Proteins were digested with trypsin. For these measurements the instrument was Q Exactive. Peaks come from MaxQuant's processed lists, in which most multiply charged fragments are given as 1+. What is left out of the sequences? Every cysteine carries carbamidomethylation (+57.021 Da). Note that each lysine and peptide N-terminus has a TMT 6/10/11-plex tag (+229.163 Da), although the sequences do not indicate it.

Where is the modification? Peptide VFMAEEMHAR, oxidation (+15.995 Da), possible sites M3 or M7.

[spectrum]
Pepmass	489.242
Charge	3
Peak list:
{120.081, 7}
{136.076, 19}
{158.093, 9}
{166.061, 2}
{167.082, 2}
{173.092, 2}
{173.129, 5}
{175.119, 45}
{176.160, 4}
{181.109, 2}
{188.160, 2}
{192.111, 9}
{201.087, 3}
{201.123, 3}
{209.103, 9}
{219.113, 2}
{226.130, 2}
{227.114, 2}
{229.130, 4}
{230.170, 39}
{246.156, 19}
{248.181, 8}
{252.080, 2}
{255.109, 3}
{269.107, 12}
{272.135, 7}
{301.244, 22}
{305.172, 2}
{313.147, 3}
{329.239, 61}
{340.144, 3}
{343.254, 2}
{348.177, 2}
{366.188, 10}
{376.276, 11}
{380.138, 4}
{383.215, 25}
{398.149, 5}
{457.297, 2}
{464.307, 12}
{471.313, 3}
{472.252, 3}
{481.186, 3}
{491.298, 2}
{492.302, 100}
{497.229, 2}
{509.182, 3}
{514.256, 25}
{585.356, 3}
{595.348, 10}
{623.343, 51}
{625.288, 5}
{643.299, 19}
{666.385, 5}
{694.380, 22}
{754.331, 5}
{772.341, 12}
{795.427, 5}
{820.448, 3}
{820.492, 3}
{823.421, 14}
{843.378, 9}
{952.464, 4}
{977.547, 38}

Agreement with y_4 at 514.256, b_3 at 623.343 and b_4 at 694.380 is found for M3 but not for M7. VFM(ox)AEEMHAR, modified at M3.

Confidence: near certain, 99%
Fragment annotation:
b_1 329.239
b_3 623.343
y_1 175.119
cleaved tag 230.170
y_3 383.215
y_4 514.256
b_4 694.380
a_1 301.244
y_5 643.299
y_2 246.156
b_5 823.421
internal MH 269.107
y_6 772.341
y_3-NH3 366.188
a_3 595.348
y_1-NH3 158.093
y_7 843.378
y_3²⁺ 192.111
internal HA 209.103
Imm-F 120.081
a_4 666.385
y_5-H2O 625.288
a_5 795.427
y_6-H2O 754.331
internal EMH 398.149
y_2-NH3 229.130
b_6 952.464
internal EMH-H2O 380.138
y_5-H2O²⁺ 313.147
internal MHA 340.144
internal AE 201.087
internal HA-CO 181.109
y_4-NH3 497.229
internal AE-CO 173.092